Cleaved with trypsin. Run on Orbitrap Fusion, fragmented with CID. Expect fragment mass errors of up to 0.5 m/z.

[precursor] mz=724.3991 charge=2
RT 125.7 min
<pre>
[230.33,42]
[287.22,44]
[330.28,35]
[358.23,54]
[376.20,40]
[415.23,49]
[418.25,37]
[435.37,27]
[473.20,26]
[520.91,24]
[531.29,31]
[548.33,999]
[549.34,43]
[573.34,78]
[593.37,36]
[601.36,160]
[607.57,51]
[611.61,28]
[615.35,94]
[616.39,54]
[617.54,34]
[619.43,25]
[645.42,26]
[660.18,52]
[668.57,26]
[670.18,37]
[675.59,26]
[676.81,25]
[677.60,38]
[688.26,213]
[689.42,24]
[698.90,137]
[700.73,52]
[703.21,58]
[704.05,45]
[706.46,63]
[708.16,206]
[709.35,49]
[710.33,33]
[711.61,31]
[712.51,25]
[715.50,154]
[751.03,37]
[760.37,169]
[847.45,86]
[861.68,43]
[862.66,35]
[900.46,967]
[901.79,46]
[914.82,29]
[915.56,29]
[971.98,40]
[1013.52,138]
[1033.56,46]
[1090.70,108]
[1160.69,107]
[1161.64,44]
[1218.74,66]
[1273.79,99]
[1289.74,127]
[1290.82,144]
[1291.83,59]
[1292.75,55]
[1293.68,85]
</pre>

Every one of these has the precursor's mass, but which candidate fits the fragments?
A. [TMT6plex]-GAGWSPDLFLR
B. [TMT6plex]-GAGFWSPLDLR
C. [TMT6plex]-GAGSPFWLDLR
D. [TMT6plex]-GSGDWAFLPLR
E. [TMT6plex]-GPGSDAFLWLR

The peptide is [TMT6plex]-GAGWSPDLFLR (A).

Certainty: 99%
Interpreted peaks: {"y3+": 435.37, "y4+": 548.33, "y6+": 760.37, "y7+": 847.45, "y8+": 1033.56, "y9+": 1090.70, "b1+": 287.22, "b2+": 358.23, "b3+": 415.23, "b4+": 601.36, "b5+": 688.26, "b7+": 900.46, "b8+": 1013.52, "b9+": 1160.69, "b10+": 1273.79, "y3-NH3+": 418.25, "y4-NH3+": 531.29, "y5-H2O+": 645.42, "a2+": 330.28, "a4+": 573.34, "parent-H2O++": 715.50, "y4+ M+1": 549.34, "b5+ M+1": 689.42}